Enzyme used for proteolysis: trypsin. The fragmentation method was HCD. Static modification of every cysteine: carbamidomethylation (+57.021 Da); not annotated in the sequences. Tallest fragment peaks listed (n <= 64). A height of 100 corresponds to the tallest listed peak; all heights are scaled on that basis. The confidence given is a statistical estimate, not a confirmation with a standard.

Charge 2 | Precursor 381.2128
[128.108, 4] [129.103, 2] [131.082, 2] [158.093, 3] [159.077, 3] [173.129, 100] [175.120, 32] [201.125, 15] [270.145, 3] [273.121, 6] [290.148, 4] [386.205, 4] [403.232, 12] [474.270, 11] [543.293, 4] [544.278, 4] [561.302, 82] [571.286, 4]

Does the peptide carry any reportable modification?
The answer is no.

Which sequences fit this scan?
SLSAIDR
Confidence: almost certain, 99%
Lower-ranked matches: none found

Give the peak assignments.
mz,ion
131.082,SA-CO internal
158.093,y1-NH3
159.077,SA internal
173.129,a2
175.120,y1
201.125,b2
270.145,b3-H2O
273.121,y2-NH3
290.148,y2
386.205,y3-NH3
403.232,y3
474.270,y4
543.293,y5-H2O
544.278,y5-NH3
561.302,y5

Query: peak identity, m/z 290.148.
You are looking at y2 at m/z 290.148, which corresponds to the last 2 residues (DR), charge 1+.

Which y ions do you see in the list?
y1, y2, y3, y4 and y5.

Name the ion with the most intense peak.
Peak at m/z 173.129, assigned a2: the first 2 residues (SL), charge 1+, minus CO.

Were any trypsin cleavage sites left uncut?
None present.